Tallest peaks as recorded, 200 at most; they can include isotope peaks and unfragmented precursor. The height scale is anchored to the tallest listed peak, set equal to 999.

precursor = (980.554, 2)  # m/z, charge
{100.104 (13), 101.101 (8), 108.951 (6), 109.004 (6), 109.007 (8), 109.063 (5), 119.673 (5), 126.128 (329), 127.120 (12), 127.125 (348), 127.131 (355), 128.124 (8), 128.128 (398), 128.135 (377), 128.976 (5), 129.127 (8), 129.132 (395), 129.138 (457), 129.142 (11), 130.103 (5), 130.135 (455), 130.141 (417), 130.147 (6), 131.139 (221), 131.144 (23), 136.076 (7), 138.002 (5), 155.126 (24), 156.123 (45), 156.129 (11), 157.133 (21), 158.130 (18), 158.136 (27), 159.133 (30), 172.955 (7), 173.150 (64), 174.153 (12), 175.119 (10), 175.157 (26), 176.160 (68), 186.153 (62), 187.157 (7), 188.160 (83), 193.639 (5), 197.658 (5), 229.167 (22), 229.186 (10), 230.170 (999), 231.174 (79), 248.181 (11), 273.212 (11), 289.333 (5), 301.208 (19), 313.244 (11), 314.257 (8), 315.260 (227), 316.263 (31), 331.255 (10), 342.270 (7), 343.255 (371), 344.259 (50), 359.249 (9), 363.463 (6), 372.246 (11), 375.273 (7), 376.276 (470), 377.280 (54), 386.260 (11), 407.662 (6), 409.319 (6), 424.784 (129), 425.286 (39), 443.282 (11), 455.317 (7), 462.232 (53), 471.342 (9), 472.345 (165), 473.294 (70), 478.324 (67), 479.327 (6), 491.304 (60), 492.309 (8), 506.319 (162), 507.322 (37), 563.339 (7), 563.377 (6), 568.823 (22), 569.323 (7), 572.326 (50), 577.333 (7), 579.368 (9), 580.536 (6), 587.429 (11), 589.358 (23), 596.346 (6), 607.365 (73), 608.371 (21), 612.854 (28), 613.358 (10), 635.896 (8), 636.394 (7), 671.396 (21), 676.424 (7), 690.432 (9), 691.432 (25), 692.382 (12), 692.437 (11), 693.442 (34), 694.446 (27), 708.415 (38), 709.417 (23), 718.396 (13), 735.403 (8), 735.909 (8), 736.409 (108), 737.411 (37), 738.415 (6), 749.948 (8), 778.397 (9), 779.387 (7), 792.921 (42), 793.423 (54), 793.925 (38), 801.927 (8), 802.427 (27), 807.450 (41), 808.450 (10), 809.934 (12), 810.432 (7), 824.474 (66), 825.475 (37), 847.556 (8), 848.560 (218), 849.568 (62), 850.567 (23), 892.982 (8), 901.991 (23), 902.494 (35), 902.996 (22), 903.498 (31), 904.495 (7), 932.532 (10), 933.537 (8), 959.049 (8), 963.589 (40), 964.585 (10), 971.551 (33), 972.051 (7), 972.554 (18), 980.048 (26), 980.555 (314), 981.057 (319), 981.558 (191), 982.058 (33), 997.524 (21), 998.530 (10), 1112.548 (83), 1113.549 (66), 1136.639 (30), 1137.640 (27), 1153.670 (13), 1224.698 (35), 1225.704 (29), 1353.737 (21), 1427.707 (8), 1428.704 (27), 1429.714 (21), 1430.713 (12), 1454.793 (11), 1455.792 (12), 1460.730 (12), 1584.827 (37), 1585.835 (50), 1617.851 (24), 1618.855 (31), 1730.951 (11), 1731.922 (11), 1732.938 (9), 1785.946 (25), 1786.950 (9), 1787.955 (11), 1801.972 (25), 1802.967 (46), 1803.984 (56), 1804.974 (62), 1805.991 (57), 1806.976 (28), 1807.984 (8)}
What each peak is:
ion	m/z
y1 +K(tmt)	376.276
y2 +D	491.304
y3 +K(tmt)	848.560
y4 +D	963.589
y5 +W(kyn)	1153.670
y5 2+	577.333
y6 +A	1224.698
y6 2+	612.854
y7 +E	1353.737
y8 +T	1454.793
y9 +Y	1617.851
b1 +(tmt)-L	343.255
b2 +Y	506.319
b3 +T	607.365
b4 +E	736.409
b5 +A	807.450
b6 +W(kyn)	997.524
b7 +D	1112.548
b8 2+ +K(tmt)	735.403
b9 +D	1584.827
b9 2+	792.921
y1-NH3	359.249
y2-H2O	473.294
y5-NH3	1136.639
y5-NH3 2+	568.823
b3-H2O	589.358
b4-H2O	718.396
a1	315.260
a2	478.324
a3	579.368
a4	708.415
precursor-H2O 2+	971.551
precursor 2+	980.555
internal W(kyn)DK(tmt)D	778.397
immonium Y	136.076
intact tag	230.170
reporter ion	126.128
reporter ion	127.120
reporter ion	127.125
reporter ion	127.131
reporter ion	128.124
reporter ion	128.128
reporter ion	128.135
reporter ion	129.127
reporter ion	129.132
reporter ion	129.138
reporter ion	129.142
reporter ion	130.135
reporter ion	130.141
reporter ion	130.147
reporter ion	131.139
reporter ion	131.144
intact tag M+1	231.174
a1 M+1	316.263
b1 M+1	344.259
y1 M+1	377.280
a2 M+1	479.327
y2 M+1	492.309
b2 M+1	507.322
y5-NH3 2+ M+1	569.323
b3 M+1	608.371
y6 2+ M+1	613.358
a4 M+1	709.417
b8 2+ M+1	735.909
b4 M+1	737.411
b4 M+2	738.415
b9 2+ M+1	793.423
b9 2+ M+2	793.925
b5 M+1	808.450
y3 M+1	849.568
y3 M+2	850.567
y4 M+1	964.585
precursor-H2O 2+ M+1	972.051
precursor 2+ M+1	981.057
precursor 2+ M+2	981.558
precursor 2+ M+3	982.058
b6 M+1	998.530
b7 M+1	1113.549
y5-NH3 M+1	1137.640
y6 M+1	1225.704
y8 M+1	1455.792
b9 M+1	1585.835
y9 M+1	1618.855
Sequence: (tmt)-LYTEAW(kyn)DK(tmt)DK(tmt) - 90%
PTMs: a TMT 6/10/11-plex tag on the N-terminus, oxidation to kynurenine on W6, a TMT 6/10/11-plex tag on K8 and a TMT 6/10/11-plex tag on K10
Calculated mass: 1959.0922 Da
Matched intensity: 80%
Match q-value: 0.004
Source protein: Nebulin (Neb, A0A571BF58)
Measured neutral mass: 1959.093 Da

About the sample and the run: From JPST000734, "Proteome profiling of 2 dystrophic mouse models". The sample material stems from Mus musculus. Sample details: strain: C57BL/6 background; material: tibialis anterior muscle; health: mixed: healthy and Duchenne muscular dystrophy models; time: 16 weeks of age; multiplexed genotypes: wild type, mdx, mdx52 (3 mice each); fraction: IEF fraction 59. Peptides were produced with trypsin as the protease. Instrument: Q Exactive; fragmentation: HCD.